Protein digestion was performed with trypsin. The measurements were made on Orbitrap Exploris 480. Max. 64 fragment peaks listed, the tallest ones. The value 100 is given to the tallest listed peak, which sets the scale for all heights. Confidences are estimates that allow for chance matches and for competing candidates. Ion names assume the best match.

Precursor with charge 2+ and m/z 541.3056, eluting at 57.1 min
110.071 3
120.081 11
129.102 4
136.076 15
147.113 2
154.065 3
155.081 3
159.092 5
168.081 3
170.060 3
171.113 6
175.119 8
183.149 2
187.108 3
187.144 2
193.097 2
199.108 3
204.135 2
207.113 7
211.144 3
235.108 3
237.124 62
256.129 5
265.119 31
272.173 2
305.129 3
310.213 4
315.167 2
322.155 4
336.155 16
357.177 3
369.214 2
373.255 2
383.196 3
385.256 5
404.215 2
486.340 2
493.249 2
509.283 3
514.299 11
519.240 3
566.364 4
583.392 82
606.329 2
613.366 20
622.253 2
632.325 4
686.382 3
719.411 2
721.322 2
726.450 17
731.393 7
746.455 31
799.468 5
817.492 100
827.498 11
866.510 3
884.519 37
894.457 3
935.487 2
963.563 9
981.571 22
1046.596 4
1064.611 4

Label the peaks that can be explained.
y1 +R at 175.12, y3 +VV at 373.26, y4 +I at 486.34, y5 +P at 583.39, y6 +Y at 746.46, y7 +A at 817.49, b2 +TY at 265.12, b3 +A at 336.16, y5-NH3 at 566.36, a2 at 237.12, int. PI-CO at 183.15, int. YA-CO at 207.11, int. PI at 211.14, int. YA at 235.11, int. PIV at 310.21, imm(Y) at 136.08

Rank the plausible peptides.
TYAYPIVVR (firm, 99%)
Probably co-isolated: WYVIDAEGK/2 at m/z 540.77, with y1 at 147.11, y2 at 204.14, y4 at 404.22, y5 at 519.24, y6 at 632.33, y7 at 731.39, y8 at 894.46